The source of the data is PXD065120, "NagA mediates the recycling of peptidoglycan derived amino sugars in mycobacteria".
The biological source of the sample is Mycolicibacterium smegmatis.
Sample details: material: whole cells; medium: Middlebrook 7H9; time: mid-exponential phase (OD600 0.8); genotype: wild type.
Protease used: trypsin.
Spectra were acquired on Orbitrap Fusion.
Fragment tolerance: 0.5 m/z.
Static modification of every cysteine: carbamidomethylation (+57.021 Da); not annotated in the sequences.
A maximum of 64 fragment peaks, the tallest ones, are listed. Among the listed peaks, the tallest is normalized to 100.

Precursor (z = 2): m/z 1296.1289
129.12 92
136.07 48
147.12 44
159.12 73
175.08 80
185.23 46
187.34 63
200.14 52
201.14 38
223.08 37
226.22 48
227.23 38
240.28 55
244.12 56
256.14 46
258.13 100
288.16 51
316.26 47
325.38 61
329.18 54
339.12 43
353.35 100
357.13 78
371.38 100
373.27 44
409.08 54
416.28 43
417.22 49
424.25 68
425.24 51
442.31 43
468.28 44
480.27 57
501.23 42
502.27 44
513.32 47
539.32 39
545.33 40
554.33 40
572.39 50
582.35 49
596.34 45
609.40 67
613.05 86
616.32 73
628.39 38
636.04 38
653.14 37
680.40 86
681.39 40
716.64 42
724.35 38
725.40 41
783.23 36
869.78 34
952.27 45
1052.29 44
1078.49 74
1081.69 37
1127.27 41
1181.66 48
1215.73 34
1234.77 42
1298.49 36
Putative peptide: EQIAATAGISAGDQSIGDLIAEAM(+15.99)DK (90%)
Chemical formula: C107H179N29O43S; Theoretical neutral mass: 2590.2432 Da; Share of listed intensity explained: 28%; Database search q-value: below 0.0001; Taxon: Mycolicibacterium smegmatis; Observed mass: 2590.243 Da
Annotated peaks: b(2) at 258.13; b(3) at 371.38; y(1)-H2O at 129.12; y(6) at 680.40; y(10) at 1078.49; b(4)-H2O at 424.25; y(5) at 609.40; y(4) at 480.27; y(3) at 409.08; b(5) at 513.32; b(6)-H2O at 596.34; y(1) at 147.12; b(4) at 442.31; b(8)-NH3 at 725.40; y(6) M+1 at 681.39